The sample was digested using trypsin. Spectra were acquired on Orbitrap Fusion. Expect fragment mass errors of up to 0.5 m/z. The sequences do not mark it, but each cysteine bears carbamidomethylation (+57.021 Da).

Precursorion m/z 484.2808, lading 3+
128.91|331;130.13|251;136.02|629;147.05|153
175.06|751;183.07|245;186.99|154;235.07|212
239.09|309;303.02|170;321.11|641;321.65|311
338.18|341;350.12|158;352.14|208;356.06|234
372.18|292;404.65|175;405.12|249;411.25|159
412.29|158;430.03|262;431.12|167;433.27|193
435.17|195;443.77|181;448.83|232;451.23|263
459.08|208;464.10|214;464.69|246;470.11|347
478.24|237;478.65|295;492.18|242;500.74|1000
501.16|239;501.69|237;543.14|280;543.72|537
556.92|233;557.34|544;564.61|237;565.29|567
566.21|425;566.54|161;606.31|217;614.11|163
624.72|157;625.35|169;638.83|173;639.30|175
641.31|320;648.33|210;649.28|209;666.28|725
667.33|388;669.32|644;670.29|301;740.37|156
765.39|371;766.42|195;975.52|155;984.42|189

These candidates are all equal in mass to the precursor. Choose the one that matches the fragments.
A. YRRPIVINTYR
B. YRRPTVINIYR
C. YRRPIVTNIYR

The answer is C.

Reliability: 0.99
Matched peaks:
m/z 500.74: b8++
m/z 175.06: y1
m/z 666.28: y5
m/z 321.11: y2-NH3
m/z 136.02: Y immonium
m/z 565.29: y4
m/z 557.34: b9++
m/z 667.33: y5 M+1
m/z 765.39: y6
m/z 338.18: y2
m/z 239.09: b3++
m/z 451.23: y3
m/z 478.24: precursor-H2O+++
m/z 648.33: y5-H2O
m/z 766.42: y6 M+1
m/z 433.27: y3-H2O
m/z 443.77: b7++
m/z 639.30: b10++
m/z 975.52: y8